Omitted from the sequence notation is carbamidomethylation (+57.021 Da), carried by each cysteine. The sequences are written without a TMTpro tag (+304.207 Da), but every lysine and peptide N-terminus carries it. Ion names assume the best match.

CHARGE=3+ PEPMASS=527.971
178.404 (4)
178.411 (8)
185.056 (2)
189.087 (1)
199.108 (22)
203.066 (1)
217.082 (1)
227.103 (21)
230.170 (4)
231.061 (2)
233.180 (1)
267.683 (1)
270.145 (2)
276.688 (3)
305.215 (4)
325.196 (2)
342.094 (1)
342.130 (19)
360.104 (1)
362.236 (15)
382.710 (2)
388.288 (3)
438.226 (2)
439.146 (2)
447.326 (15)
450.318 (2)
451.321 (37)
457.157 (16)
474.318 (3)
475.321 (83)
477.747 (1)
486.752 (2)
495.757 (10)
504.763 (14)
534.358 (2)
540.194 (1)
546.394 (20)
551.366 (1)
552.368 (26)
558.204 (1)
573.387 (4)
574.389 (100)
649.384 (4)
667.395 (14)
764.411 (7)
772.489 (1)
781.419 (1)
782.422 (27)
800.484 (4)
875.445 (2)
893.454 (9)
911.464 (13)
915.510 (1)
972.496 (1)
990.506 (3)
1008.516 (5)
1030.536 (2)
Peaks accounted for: y1 +K 451.321, y2 +T 552.368, y2++ 276.688, y3 +D 667.395, y4 +D 782.422, y5 +E 911.464, y6 +P 1008.516, y6++ 504.763, b1 +G 362.236, b2 +L 475.321, b3 +V 574.389, b5 +PE 800.484, b6 +D 915.510, b7 +D 1030.536, y2-H2O 534.358, y2-H2O++ 267.683, y3-H2O 649.384, y3-H2O++ 325.196, y4-H2O 764.411, y4-H2O++ 382.710, y5-H2O 893.454, y6-H2O 990.506, y6-H2O++ 495.757, a2 447.326, a3 546.394, a5 772.489, int. DT-CO 189.087, int. PE-CO 199.108, int. DD-CO 203.066, int. DT 217.082, int. PE 227.103, int. DD 231.061, int. EDD-H2O 342.094, int. PED 342.130, int. EDD 360.104, int. PEDD 457.157, int. PEDDT 558.204, whole tag 305.215
Putative peptide: GLVPEDDTK 0.99
Mods: only the fixed ones
Elemental formula: C57[13C]14H118N12[15N]4O23
Calculated mass: 1580.8907 Da
Explained intensity: 92%
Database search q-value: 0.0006
Protein: Splicing factor 3A subunit 1 (SF3A1, Q15459)
Taxon: Homo sapiens
Measured neutral mass: 1580.891 Da
Order not fixed by the main ion series: none

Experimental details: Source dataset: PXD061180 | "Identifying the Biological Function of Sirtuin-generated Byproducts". The sample was sourced from Homo sapiens. Experimental condition: strain: HCT116; material: cell lysate; extract: soluble fraction after 48-58 °C heat gradient; multiplexed treatments: water control, O-acetyl-ADP-ribose, ADP-ribose, nicotinamide, NAD, AMP (1 mM each). Digestion was done with trypsin. Mass spectrometer: Orbitrap Fusion Lumos. Fragmentation method: HCD.